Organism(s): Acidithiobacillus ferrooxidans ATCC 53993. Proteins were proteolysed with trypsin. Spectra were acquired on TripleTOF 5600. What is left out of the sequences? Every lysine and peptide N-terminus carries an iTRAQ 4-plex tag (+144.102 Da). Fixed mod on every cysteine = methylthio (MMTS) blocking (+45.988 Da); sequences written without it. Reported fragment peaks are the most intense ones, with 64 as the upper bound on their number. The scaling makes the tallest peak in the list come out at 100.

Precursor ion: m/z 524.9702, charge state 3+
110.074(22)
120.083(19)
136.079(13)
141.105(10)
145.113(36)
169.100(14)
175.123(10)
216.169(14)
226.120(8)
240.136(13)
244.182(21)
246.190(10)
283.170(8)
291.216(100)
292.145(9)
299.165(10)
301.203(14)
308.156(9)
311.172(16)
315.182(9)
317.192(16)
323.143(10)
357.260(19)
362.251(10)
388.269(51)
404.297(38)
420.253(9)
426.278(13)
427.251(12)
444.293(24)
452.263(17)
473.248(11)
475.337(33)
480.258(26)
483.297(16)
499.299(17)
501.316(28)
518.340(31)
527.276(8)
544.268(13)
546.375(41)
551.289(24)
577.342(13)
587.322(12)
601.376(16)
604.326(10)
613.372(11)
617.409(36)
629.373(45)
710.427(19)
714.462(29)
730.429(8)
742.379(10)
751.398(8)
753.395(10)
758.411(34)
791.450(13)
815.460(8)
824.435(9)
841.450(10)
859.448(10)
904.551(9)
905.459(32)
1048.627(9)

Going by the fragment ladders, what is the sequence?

The precursor at m/z 524.9702, charge 3+, has a neutral mass of 1571.889 Da.

Starting from water plus a proton (19.018), the y series reads from the C-terminus:
y1 291.216: +272.198 = K(+144.10)
y2 404.297: +113.081 = L/I
y3 475.337: +71.040 = A
y4 546.375: +71.038 = A
y5 617.409: +71.034 = A
y6 714.462: +97.053 = P
Taking the last y ion from MH+ leaves 858.43 = an unresolved gap

Here is the b series, read from the N-terminus and starting from a proton (1.007):
b1 244.182: +243.175 = V with the terminal +144.10
b2 357.260: +113.078 = L/I
b3 444.293: +87.033 = S
b4 501.316: +57.023 = G
b5 629.373: +128.057 = Q
b6 758.411: +129.038 = E
b7 859.448: +101.037 = T

Spectrum assigned to VLSGQETPAAAIK (calc. 1571.913 Da). Caveat: nothing in these steps tells L from I.

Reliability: near certain
Matched peaks: int(PAA) = 240.136; b1 = 244.182; y1 = 291.216; int(PAAA) = 311.172; b2 = 357.260; y2 = 404.297; b3-H2O = 426.278; b3 = 444.293; y3 = 475.337; b4-H2O = 483.297; b4 = 501.316; y4 = 546.375; a5 = 601.376; y5 = 617.409; b5 = 629.373; y6 = 714.462; b6 = 758.411; b7-H2O = 841.450; b7 = 859.448